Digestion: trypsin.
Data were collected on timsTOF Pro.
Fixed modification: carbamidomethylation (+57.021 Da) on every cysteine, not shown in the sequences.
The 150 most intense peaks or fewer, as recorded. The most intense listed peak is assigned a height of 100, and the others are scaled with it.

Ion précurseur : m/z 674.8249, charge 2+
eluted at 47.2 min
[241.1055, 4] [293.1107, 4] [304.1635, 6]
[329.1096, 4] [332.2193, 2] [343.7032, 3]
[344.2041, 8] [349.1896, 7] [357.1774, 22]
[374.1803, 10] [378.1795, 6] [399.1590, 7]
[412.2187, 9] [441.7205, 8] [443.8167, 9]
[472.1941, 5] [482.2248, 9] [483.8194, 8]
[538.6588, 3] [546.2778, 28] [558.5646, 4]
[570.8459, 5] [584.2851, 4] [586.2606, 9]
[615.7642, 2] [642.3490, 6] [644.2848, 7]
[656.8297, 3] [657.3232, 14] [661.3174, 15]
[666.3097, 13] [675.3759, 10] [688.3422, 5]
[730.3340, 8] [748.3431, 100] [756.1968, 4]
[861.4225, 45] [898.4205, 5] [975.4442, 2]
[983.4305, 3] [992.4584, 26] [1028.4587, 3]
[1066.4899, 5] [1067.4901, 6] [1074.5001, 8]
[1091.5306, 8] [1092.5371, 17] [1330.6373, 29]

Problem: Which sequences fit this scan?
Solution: QEVMISDLEER, 99%

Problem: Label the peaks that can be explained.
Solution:
748.34 y6
861.42 y7
546.28 y4
992.46 y8
357.18 b3
661.32 y5
666.31 parent-NH3 2+
730.33 y6-H2O
1091.53 y9
1074.50 y9-NH3
644.28 y5-NH3
304.16 y2
688.34 b6
898.42 b8-H2O
584.29 b5-NH3
1028.46 b9-NH3
975.44 y8-NH3

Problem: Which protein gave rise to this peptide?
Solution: Myosin-10 (MYH10, Q27991), residues 1032 to 1042.

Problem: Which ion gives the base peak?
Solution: The peak at m/z 748.3431 comes from y6, that is, the last 6 residues (SDLEER), charge 1+.

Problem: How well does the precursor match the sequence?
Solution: The theoretical value, m/z 674.8243, yields a relative error of +0.9 ppm.